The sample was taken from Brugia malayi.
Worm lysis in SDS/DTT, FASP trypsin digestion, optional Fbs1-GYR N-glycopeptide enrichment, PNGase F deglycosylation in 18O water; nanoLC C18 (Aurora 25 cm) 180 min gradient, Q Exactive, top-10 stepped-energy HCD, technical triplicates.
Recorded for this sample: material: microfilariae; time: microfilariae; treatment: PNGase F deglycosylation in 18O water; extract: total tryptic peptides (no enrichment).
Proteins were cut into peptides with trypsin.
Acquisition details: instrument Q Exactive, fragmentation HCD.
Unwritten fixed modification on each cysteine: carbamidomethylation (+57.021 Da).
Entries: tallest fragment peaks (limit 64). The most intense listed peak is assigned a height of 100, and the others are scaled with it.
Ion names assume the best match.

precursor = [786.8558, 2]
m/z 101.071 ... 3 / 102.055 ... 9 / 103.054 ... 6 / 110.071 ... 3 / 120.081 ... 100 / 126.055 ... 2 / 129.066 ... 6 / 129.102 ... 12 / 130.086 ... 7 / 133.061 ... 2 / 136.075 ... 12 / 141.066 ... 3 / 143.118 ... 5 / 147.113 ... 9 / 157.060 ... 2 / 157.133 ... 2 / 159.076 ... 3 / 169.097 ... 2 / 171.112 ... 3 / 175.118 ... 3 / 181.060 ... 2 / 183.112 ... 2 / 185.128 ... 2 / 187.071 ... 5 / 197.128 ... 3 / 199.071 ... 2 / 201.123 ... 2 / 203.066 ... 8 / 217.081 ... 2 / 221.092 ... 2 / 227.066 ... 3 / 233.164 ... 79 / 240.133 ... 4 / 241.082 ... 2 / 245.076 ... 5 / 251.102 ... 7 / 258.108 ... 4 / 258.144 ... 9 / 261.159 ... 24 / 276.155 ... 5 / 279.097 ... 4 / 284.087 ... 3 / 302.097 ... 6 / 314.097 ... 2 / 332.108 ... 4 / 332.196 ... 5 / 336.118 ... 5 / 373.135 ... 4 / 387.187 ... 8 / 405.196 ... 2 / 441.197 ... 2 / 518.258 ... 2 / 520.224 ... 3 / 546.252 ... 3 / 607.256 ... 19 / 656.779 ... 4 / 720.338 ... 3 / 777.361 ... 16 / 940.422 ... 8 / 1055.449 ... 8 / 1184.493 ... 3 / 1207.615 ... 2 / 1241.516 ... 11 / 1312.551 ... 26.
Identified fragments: y1 at 147.11; y2 at 276.16; y3 at 405.20; y4 at 520.22; y5 at 607.26; y6 at 720.34; y7 at 777.36; y8 at 940.42; y9 at 1055.45; y10 at 1184.49; y11 at 1241.52; y12 at 1312.55; y12++ at 656.78; b2 at 261.16; b3 at 332.20; b5 at 518.26; y1-H2O at 129.10; y1-NH3 at 130.09; y2-H2O at 258.14; y3-H2O at 387.19; a2 at 233.16; int. AG-CO at 101.07; int. AG at 129.07; int. GI-CO at 143.12; int. IA-CO at 157.13; int. GE-CO at 159.08; int. GI at 171.11; int. IS-H2O at 183.11; int. IA at 185.13; int. GE at 187.07; int. IS at 201.12; int. SD at 203.07; int. ED-CO at 217.08; int. YG at 221.09; int. ED-H2O at 227.07; int. ED at 245.08; int. DY-CO at 251.10; int. AGE at 258.11; int. DY at 279.10; int. GED-H2O at 284.09; int. GED at 302.10; int. SDE-H2O at 314.10; int. SDE at 332.11; int. DYG at 336.12; int. AGED at 373.14; E immonium at 102.06; F immonium at 120.08; Y immonium at 136.08
Top candidate: FIAGEDYGISDEEK (0.99)
Mods: none
Calculated monoisotopic mass: 1571.6991 Da
Intensity explained: 92%
Bond coverage: 12 of 13
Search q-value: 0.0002
Taxon: Brugia malayi
Order not shown by the fragments: F1-I2